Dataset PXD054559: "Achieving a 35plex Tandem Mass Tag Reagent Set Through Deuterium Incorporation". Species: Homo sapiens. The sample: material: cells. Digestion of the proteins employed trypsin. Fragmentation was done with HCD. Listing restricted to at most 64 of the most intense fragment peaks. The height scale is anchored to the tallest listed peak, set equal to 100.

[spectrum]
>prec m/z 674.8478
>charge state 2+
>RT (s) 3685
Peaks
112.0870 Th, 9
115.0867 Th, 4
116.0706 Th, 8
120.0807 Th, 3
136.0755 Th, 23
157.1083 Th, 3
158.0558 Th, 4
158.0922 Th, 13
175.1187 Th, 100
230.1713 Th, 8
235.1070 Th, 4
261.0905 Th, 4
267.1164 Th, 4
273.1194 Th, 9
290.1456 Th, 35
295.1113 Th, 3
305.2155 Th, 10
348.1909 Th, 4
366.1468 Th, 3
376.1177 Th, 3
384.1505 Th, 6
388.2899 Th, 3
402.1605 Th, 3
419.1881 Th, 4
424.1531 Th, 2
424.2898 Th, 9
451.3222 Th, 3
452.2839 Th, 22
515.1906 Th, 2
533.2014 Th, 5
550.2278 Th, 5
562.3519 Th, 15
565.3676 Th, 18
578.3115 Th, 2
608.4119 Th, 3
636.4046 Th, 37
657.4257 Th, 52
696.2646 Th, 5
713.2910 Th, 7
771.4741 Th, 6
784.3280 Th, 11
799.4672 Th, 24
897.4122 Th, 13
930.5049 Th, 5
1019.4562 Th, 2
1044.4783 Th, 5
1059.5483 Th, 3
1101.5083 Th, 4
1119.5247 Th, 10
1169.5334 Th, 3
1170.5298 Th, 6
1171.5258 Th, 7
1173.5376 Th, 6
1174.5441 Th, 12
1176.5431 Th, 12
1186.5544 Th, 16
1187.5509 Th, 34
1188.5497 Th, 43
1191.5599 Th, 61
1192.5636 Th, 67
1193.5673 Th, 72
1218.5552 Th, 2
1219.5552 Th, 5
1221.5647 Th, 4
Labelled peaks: [(175.12, "y(1)"), (290.15, "y(2)"), (419.19, "y(3)"), (550.23, "y(4)"), (713.29, "y(5)"), (784.33, "y(6)"), (897.41, "y(7)"), (452.28, "b(1)"), (565.37, "b(2)"), (636.40, "b(3)"), (799.47, "b(4)"), (930.50, "b(5)"), (1059.55, "b(6)"), (157.11, "y(1)-H2O"), (158.09, "y(1)-NH3"), (273.12, "y(2)-NH3"), (402.16, "y(3)-NH3"), (533.20, "y(4)-NH3"), (696.26, "y(5)-NH3"), (384.15, "y(6)-NH3²⁺"), (424.29, "a(1)"), (608.41, "a(3)"), (771.47, "a(4)"), (235.11, "internal AY"), (261.09, "internal ME"), (267.12, "internal YM-CO"), (295.11, "internal YM"), (348.19, "internal LAY"), (366.15, "internal AYM"), (376.12, "internal MED"), (424.15, "internal YME"), (112.09, "imm(R-NH3)"), (120.08, "imm(F)"), (136.08, "imm(Y)"), (305.22, "cleaved tag")]
Likeliest peptide: (tmtpro)-FLAYMEDR
Confidence in the match: confident, 99%
Mods: a TMTpro tag on the N-terminus
Precursor error: -0.5 ppm
Share of listed intensity explained: 47%
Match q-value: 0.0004
Protein match: Chromodomain-helicase-DNA-binding protein 8 (CHD8, Q9HCK8)
Taxon: Homo sapiens
Precursor neutral mass: 1347.681 Da
Order not shown by the fragments: none